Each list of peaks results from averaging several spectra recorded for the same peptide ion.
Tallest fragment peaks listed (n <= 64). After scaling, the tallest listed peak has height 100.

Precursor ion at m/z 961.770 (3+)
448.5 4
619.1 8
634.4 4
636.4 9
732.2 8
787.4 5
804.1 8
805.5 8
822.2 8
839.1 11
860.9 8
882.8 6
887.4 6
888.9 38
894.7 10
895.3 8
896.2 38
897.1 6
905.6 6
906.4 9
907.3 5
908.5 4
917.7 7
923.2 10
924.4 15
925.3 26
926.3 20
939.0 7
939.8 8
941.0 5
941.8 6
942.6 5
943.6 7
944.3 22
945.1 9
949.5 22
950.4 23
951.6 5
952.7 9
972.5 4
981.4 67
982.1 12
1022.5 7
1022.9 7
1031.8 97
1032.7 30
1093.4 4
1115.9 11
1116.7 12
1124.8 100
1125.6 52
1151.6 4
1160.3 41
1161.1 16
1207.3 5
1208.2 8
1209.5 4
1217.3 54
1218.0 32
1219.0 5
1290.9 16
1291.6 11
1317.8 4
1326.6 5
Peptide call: DSTFNAWTGLNDVNSEHTFLWTDGR (prob. 99%)
Monoisotopic mass: 2882.2896 Da | Matched intensity: 49% | Bonds covered: 11 of 24 | Order taken from the database: D1-T3, D12-L20, W21-D23, G24-R25
Fragment matches: 634.4 y5+ | 839.1 y14++ | 896.2 y15++ | 952.7 y16++ | 981.4 y17++ | 1031.8 y18++ | 1124.8 y19++ | 1160.3 y20++ | 1217.3 y21++ | 1290.9 y22++ | 636.4 b6+ | 822.2 b7+ | 923.2 b8+ | 1093.4 b10+ | 1326.6 b23++ | 906.4 b8-NH3+ | 1116.7 b20-H2O++ | 894.7 y23+++ or y7+ | 907.3 b8-NH3+ isotope

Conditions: The sample comes from Rattus norvegicus. The fragmentation method was CID. Low-resolution MS/MS; allow 0.5 m/z on fragment masses.